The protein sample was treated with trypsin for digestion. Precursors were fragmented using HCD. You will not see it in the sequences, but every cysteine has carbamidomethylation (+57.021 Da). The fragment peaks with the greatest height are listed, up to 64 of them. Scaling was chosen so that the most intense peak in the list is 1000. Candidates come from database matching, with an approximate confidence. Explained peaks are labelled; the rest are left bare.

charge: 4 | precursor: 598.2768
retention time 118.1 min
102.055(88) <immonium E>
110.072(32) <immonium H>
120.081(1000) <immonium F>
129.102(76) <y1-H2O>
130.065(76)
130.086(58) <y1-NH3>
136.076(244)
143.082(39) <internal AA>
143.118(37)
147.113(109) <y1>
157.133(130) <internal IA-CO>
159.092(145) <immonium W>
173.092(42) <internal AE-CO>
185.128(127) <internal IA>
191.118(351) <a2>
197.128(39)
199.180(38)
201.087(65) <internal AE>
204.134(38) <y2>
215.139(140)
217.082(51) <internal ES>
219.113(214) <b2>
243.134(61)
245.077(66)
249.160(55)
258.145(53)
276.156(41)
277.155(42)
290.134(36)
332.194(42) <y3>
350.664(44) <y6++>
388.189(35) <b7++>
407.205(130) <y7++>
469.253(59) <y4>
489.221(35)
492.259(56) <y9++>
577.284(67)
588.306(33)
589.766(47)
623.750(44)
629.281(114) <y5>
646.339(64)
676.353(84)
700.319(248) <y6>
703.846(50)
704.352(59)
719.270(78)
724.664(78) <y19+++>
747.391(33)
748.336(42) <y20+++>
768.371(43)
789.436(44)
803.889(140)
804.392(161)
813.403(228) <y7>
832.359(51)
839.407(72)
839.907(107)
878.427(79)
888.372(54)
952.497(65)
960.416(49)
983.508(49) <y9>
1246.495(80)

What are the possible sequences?
FAAEEARESDWDGIIACHQGK
Match confidence: firm, 99%
Looks chimeric with: EIYLVDVSEK, 2+, precursor 597.82. Ions: b2 243.134, y2 276.156, y5 577.284, y6 676.353, y7 789.436, y8 952.497